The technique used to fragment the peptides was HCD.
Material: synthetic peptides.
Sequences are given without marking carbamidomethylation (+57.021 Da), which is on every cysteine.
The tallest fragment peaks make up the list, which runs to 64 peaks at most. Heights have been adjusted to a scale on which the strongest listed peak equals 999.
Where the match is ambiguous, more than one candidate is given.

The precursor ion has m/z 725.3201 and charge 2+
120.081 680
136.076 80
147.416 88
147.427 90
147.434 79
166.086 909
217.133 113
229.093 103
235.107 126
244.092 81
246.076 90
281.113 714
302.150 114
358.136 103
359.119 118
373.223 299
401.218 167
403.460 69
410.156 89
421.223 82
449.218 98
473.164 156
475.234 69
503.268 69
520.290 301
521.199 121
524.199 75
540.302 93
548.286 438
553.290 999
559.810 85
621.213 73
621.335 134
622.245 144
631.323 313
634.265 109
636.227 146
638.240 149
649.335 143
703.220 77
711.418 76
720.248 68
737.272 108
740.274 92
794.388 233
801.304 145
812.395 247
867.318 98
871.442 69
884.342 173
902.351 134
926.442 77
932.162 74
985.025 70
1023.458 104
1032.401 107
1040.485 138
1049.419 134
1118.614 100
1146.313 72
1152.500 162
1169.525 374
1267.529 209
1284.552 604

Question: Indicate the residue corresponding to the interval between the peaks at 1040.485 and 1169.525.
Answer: The gap is 129.040, which matches glutamate (E), residue mass 129.043.

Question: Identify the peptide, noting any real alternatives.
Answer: VGPFFTYNNEDF, probability 99%

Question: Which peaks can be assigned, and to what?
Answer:
166.086  y1
281.113  y2
410.156  y3
524.199  y4
638.240  y5
801.304  y6
902.351  y7
1049.419  y8
401.218  b4
548.286  b5
649.335  b6
812.395  b7
926.442  b8
1040.485  b9
1169.525  b10
1284.552  b11
621.213  y5-NH3
884.342  y7-H2O
1032.401  y8-NH3
631.323  b6-H2O
794.388  b7-H2O
1023.458  b9-NH3
1152.500  b10-NH3
1267.529  b11-NH3
373.223  a4
520.290  a5
621.335  a6
229.093  NN internal
244.092  NE internal
302.150  GPF internal
358.136  NNE internal
359.119  NED internal
449.218  GPFF internal
473.164  NNED internal
521.199  YNNE internal
120.081  immonium F
136.076  immonium Y

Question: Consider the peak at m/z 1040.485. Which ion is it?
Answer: m/z 1040.485 is due to b9, that is, the first 9 residues (VGPFFTYNN), charge 1+.

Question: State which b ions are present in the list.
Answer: b4, b5, b6, b7, b8, b9, b10 and b11.

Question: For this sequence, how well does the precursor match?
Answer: Calculated m/z 725.3197 implies an error of +0.6 ppm.